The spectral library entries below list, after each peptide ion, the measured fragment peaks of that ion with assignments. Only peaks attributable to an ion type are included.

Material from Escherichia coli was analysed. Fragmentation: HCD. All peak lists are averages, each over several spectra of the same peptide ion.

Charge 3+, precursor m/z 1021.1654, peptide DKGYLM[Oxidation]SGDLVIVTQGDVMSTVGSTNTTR
101.071   5 [immonium Q], 136.076   11 [immonium Y], 175.119   24 [y1], 226.119   5 [b2-H2O], 230.113   22 [internal-TQ]
272.124   5 [internal-GDV], 276.167   5 [y2], 301.113   13 [internal-QGD], 402.161   28 [internal-TQGD], 491.258   7 [y4]
577.298   4 [b5], 592.304   13 [y5], 598.290   10 [b11^2], 654.830   7 [b12^2], 679.338   28 [y6]
724.328   5 [b6], 736.358   100 [y7], 835.427   35 [y8], 936.473   32 [y9], 983.412   7 [b9]
1023.506   65 [y10], 1096.499   19 [b10], 1136.544   6 [y11-H2O], 1154.545   56 [y11], 1177.552   5 [b11-H2O]
1195.569   42 [b11], 1244.651   6 [b12-CH4SO], 1253.603   14 [y12], 1308.649   25 [b12], 1368.649   11 [y13]
1407.704   17 [b13], 1425.656   22 [y14], 1654.767   5 [y16]
Confidence: 0.98